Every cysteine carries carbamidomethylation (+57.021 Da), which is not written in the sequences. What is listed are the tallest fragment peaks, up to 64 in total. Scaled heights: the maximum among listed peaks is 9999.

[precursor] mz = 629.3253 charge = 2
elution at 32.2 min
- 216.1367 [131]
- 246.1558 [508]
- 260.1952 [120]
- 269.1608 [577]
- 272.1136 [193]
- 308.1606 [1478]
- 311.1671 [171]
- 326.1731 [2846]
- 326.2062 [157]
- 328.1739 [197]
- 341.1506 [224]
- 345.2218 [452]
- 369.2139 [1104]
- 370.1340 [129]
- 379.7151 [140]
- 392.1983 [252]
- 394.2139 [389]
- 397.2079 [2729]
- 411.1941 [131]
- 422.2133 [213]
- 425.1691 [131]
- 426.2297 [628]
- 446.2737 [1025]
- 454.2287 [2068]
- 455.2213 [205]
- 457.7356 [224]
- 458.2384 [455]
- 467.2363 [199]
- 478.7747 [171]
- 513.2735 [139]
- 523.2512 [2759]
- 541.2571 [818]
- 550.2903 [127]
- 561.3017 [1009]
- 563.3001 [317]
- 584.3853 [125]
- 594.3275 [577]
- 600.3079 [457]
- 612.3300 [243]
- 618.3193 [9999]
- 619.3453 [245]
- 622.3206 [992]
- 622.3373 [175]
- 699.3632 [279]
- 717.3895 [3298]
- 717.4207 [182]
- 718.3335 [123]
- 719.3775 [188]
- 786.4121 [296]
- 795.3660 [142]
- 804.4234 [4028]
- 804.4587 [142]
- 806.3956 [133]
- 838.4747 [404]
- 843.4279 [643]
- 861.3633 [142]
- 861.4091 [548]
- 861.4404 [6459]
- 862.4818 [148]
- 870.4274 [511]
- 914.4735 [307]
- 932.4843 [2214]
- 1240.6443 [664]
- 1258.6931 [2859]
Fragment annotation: y2 +AR (246.1558); y3 +V (345.2218); y4 +T (446.2737); y5 +D (561.3017); y6 +G (618.3193); y7 +V (717.3895); y8 +S (804.4234); y9 +G (861.4404); y10 +A (932.4843); b3 +[Gln->pyro-Glu]-QTL (326.1731); b4 +A (397.2079); b5 +G (454.2287); b6 +S (541.2571); y6-H2O (600.3079); y8-H2O (786.4121); y9-H2O (843.4279); y9-H2O²⁺ (422.2133); y10-H2O (914.4735); y10-H2O²⁺ (457.7356); y10-NH3²⁺ (458.2384); b3-H2O (308.1606); b6-H2O (523.2512); b7-H2O (622.3206); b9-NH3 (795.3660); a4 (369.2139)
Proposed sequence: [Gln->pyro-Glu]-QTLAGSVGDTVAR [99%]
Formula: C52H88N16O20 | Calculated monoisotopic mass: 1256.6361 Da | Error: -0.0 ppm | Bond coverage: 9 of 12 | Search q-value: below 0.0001 | From protein: Autotransporter protein (CCNA_00290, A0A0H3C5K7) | Organism: Caulobacter vibrioides | Order taken from the database: Q1-L3, A12-R13

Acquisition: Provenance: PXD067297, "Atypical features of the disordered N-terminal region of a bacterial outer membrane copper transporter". Organism: Caulobacter vibrioides NA1000. Conditions of this sample: strain: NA1000; medium: PYE. Protein digestion was performed with trypsin. These spectra were measured on timsTOF Pro.